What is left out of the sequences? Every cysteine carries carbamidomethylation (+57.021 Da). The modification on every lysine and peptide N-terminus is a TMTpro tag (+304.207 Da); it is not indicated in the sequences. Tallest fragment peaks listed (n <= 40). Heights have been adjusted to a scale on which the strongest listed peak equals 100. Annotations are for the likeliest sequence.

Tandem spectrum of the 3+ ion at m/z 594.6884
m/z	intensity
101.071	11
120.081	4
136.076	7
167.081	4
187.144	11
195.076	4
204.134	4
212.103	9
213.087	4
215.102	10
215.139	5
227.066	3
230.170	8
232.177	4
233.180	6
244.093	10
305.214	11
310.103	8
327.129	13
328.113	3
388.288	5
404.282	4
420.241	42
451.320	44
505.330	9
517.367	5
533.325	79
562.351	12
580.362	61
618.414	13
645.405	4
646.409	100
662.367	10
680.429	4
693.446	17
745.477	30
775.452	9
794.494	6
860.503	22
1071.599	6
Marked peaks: imm(Q) = 101.071, int. TI-CO = 187.144, int. VD = 215.102, int. TI = 215.139, int. DQ = 244.093, whole tag = 305.214, b1+ = 420.241, y1+ = 451.320, a2+ = 505.330, b2+ = 533.325, y2-H2O+ = 562.351, y2+ = 580.362, a3+ = 618.414, b3+ = 646.409, y3+ = 693.446, b4+ = 745.477, y4+ = 794.494, b5+ = 860.503, b7-H2O+ = 1071.599
Call: DLIVDQTIEK, high, 85% or DLLVDQTIEK, very low, 10%
The sequence fits with Ile and with Leu.
Modifications: only the fixed ones; Formula: C67[13C]14H138N14[15N]4O25; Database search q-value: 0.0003

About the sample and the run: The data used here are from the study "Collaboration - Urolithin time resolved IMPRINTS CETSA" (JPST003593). The sample under study is from Homo sapiens. Sample conditions: strain: HEK293; material: cells; fraction: 8. Enzyme: trypsin. MS2 spectra: HCD, acquired on Q Exactive.